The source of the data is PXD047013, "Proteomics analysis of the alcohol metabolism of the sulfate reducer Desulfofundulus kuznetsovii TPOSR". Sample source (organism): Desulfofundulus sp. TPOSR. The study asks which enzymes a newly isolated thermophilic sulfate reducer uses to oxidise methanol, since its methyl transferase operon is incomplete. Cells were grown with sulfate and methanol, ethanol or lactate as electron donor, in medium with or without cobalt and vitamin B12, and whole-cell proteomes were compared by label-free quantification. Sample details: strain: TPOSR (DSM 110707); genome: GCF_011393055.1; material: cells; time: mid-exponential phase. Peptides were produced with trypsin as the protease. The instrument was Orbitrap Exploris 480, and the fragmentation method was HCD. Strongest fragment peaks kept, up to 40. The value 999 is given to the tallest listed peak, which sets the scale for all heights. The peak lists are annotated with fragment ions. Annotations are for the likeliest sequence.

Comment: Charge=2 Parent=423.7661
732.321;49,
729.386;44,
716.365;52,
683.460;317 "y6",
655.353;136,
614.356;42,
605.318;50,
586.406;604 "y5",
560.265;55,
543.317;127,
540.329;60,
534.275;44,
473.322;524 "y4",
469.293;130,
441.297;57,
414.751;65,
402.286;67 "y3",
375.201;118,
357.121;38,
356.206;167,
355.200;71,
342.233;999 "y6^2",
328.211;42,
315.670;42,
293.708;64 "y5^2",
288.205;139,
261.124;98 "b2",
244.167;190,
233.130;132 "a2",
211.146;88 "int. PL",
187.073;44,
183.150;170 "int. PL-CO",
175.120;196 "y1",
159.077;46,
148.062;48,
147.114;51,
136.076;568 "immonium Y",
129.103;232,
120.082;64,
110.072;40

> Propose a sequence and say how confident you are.
YPLAVKR
Reliability: very strong, 98%

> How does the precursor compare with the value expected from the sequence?
The deviation from the calculated m/z of 423.7634 is +6.3 ppm.

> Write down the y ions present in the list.
y1, y3, y4, y5 and y6.